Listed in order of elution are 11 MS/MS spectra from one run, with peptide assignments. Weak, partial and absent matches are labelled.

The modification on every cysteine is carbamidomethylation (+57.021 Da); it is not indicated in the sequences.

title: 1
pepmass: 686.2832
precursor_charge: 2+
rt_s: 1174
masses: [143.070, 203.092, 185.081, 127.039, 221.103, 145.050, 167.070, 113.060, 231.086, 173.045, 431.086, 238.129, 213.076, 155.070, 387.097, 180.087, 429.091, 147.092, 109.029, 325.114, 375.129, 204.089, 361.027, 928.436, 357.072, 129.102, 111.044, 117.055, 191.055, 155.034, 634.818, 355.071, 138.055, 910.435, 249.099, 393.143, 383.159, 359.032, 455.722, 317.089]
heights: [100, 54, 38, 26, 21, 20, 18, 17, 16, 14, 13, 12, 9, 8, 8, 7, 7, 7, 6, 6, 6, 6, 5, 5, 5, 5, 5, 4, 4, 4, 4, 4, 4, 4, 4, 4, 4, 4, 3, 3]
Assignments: -
Sequences that fit: no confident match

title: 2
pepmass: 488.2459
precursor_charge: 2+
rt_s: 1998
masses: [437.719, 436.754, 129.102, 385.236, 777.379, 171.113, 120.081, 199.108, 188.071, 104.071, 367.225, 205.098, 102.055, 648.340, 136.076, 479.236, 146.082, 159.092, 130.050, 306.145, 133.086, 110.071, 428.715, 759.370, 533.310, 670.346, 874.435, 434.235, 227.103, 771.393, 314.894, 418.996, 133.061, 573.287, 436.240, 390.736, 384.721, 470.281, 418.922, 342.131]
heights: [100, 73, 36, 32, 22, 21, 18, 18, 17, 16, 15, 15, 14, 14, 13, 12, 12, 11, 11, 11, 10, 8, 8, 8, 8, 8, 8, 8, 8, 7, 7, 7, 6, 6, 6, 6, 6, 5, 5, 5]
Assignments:
m/z 205.10: y1 +W
m/z 306.15: y2 +T
m/z 434.24: y3 +K
m/z 533.31: y4 +V
m/z 648.34: y5 +D
m/z 777.38: y6 +E
m/z 874.44: y7 +P
m/z 437.72: y7^2
m/z 199.11: b2 +TP
m/z 670.35: b6
m/z 771.39: b7 +T
m/z 759.37: y6-H2O
m/z 428.72: y7-H2O^2
m/z 171.11: a2
m/z 479.24: p-H2O^2
m/z 227.10: internal-PE
m/z 342.13: internal-PED
m/z 102.06: immonium E
m/z 159.09: immonium W
Sequences that fit:
  TPEDVKTW - 99%
Formula: C44H66N10O15
Calculated monoisotopic mass: 974.4709 Da
From protein: Epidermal growth factor receptor kinase substrate 8 (EPS8, Q12929)

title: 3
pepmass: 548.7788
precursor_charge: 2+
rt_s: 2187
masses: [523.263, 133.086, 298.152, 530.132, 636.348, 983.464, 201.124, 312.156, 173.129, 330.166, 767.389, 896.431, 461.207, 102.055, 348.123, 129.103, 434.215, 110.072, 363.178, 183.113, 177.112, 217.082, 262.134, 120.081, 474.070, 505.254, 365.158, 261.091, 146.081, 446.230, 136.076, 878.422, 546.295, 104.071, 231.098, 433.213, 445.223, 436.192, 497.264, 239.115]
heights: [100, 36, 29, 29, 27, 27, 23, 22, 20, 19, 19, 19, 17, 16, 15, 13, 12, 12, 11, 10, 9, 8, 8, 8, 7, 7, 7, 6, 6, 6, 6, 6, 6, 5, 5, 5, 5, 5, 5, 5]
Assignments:
m/z 298.15: y3 +HAA
m/z 523.26: y5 +PQ
m/z 262.13: y5^2
m/z 636.35: y6 +L
m/z 767.39: y7 +M
m/z 896.43: y8 +E
m/z 983.46: y9 +S
m/z 201.12: b2 +LS
m/z 330.17: b3 +E
m/z 461.21: b4 +M
m/z 878.42: y8-H2O
m/z 183.11: b2-H2O
m/z 312.16: b3-H2O
m/z 173.13: a2
m/z 433.21: a4
m/z 217.08: internal-SE
m/z 261.09: internal-EM
m/z 348.12: internal-SEM
m/z 363.18: internal-PQH
m/z 434.22: internal-PQHA
m/z 102.06: immonium E
m/z 110.07: immonium H
Sequences that fit:
  LSEMLPQHAA - 98%
Formula: C47H77N13O15S
Calculated monoisotopic mass: 1095.5383 Da
From protein: Promotilin (MLN, P12872)

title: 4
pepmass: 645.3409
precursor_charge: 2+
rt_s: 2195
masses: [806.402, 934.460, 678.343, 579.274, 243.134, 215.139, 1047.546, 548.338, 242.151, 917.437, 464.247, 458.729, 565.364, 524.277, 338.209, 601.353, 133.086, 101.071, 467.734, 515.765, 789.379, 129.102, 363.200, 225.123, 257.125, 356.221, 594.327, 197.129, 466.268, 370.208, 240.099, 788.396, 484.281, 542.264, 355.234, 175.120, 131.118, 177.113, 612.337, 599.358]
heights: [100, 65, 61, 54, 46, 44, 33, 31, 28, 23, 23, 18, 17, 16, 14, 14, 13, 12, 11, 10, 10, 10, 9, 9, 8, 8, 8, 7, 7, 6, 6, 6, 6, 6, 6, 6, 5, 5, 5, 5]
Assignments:
m/z 175.12: y1 +R
m/z 363.20: y3 +ST
m/z 464.25: y4 +T
m/z 579.27: y5 +D
m/z 678.34: y6 +V
m/z 806.40: y7 +Q
m/z 934.46: y8 +Q
m/z 467.73: y8^2
m/z 1047.55: y9 +L
m/z 524.28: y9^2
m/z 243.13: b2 +EL
m/z 356.22: b3 +L
m/z 484.28: b4 +Q
m/z 612.34: b5 +Q
m/z 788.40: y7-H2O
m/z 789.38: y7-NH3
m/z 917.44: y8-NH3
m/z 458.73: y8-H2O^2
m/z 515.77: y9-NH3^2
m/z 225.12: b2-H2O
m/z 338.21: b3-H2O
m/z 466.27: b4-H2O
m/z 594.33: b5-H2O
m/z 215.14: a2
m/z 242.15: internal-LQ
m/z 257.13: internal-QQ
m/z 355.23: internal-LLQ
m/z 370.21: internal-LQQ
m/z 101.07: immonium Q
Sequences that fit:
  ELLQQVDTSTR - 99%
Formula: C53H92N16O21
Calculated monoisotopic mass: 1288.6623 Da
From protein: Keratin, type II cytoskeletal 1 (KRT1, P04264)

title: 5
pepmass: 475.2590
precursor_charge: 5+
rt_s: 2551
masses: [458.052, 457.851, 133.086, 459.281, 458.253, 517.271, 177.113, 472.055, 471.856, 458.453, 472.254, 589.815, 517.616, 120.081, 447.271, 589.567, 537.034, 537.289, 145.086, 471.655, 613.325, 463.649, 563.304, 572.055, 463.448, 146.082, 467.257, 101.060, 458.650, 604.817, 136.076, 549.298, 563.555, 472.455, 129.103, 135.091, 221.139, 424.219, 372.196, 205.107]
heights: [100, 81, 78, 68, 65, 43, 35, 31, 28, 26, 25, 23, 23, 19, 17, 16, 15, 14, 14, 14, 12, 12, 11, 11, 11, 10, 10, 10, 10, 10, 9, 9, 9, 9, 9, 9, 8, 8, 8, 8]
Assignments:
m/z 517.62: y14^3
m/z 517.27: b10^2
m/z 549.30: y9-NH3^2
m/z 613.33: y10-NH3^2
m/z 471.66: p-H2O^5
m/z 471.86: p-NH3^5
m/z 120.08: immonium F
m/z 136.08: immonium Y
m/z 472.06: p-NH3^5+i
m/z 472.25: p-NH3^5+2i
m/z 472.46: p-NH3^5+3i
Sequences that fit:
  ARAYGFRGPGPQLRRGWRPSS - 60%
  another sequence or form - 40%

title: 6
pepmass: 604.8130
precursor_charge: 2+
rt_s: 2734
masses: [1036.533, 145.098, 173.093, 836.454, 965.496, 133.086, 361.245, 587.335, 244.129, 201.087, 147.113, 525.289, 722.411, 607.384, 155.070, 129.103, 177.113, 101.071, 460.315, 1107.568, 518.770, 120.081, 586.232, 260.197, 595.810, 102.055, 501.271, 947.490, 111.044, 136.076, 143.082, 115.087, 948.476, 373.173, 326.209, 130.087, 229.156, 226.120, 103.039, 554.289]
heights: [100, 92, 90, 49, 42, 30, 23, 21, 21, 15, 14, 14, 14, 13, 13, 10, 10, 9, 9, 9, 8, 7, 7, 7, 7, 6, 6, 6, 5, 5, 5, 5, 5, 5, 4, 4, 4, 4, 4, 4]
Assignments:
m/z 147.11: y1 +K
m/z 260.20: y2 +L
m/z 361.25: y3 +T
m/z 460.32: y4 +V
m/z 607.38: y5 +F
m/z 722.41: y6 +D
m/z 836.45: y7 +N
m/z 965.50: y8 +E
m/z 1036.53: y9 +A
m/z 518.77: y9^2
m/z 1107.57: y10 +A
m/z 554.29: y10^2
m/z 173.09: b2 +TA
m/z 244.13: b3 +A
m/z 373.17: b4 +E
m/z 129.10: y1-H2O
m/z 130.09: y1-NH3
m/z 947.49: y8-H2O
m/z 948.48: y8-NH3
m/z 226.12: b3-H2O
m/z 145.10: a2
m/z 595.81: p-H2O^2
m/z 115.09: internal-AA-CO
m/z 143.08: internal-AA
m/z 201.09: internal-AE
m/z 102.06: immonium E
m/z 120.08: immonium F
Sequences that fit:
  TAAENDFVTLK - 99%
Formula: C53H85N13O19
Calculated monoisotopic mass: 1207.6085 Da
From protein: Keratin, type II cytoskeletal 2 epidermal (KRT2, P35908)

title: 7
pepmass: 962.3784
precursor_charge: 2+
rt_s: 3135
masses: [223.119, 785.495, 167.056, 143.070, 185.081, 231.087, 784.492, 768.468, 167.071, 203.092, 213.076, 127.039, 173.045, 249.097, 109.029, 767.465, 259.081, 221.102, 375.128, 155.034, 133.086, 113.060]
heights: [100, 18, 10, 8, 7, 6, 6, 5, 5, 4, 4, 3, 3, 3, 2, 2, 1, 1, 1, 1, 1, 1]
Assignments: -
Sequences that fit: not identified

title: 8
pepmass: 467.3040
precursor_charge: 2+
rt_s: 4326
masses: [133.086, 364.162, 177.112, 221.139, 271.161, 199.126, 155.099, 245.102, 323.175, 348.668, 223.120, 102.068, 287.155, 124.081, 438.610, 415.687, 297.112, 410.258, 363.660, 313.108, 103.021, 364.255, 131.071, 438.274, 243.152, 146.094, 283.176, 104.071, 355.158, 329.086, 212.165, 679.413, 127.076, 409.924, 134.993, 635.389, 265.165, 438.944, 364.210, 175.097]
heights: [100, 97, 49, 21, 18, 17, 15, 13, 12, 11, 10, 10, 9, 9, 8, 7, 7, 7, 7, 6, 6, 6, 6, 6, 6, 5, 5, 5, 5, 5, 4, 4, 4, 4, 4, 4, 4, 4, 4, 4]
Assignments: -
Sequences that fit: no reliable match

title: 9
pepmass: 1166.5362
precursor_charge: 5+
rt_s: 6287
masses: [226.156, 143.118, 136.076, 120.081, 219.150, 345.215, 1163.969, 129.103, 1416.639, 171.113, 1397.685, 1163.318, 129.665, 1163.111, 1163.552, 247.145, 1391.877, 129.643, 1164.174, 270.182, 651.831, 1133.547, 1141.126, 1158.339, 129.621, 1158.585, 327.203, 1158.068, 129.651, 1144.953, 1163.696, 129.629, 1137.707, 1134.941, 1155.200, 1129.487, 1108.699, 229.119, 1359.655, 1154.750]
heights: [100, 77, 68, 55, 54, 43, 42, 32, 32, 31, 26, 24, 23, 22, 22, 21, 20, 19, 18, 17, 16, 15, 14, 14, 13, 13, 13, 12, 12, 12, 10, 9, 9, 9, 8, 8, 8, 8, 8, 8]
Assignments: -
Sequences that fit: no reliable match

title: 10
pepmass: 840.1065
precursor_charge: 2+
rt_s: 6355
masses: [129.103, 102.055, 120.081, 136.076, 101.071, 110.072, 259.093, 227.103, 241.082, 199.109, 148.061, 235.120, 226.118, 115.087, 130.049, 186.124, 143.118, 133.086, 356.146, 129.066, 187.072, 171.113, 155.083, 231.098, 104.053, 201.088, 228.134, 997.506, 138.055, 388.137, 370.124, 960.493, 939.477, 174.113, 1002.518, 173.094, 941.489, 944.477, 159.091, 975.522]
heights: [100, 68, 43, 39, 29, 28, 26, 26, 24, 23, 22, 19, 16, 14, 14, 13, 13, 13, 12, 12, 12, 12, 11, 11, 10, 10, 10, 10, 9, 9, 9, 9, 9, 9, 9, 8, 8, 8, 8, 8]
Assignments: -
Sequences that fit: no confident match

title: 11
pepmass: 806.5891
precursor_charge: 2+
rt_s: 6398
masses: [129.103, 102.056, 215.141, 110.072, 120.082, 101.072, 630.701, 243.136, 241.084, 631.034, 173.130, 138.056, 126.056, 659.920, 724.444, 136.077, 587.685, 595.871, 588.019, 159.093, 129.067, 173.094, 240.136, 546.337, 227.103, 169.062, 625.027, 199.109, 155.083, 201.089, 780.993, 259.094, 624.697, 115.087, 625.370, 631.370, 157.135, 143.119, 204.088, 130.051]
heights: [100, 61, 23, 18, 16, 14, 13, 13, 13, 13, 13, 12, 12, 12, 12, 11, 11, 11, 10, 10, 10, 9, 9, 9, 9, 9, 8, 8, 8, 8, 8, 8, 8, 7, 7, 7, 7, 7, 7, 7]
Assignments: -
Sequences that fit: unidentified

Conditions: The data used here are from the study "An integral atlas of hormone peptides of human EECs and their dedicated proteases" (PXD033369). The specimen is from Homo sapiens. Sample conditions: genotype: wild type. No digest: the peptides were measured without adding a protease. Measured on Orbitrap Exploris 480.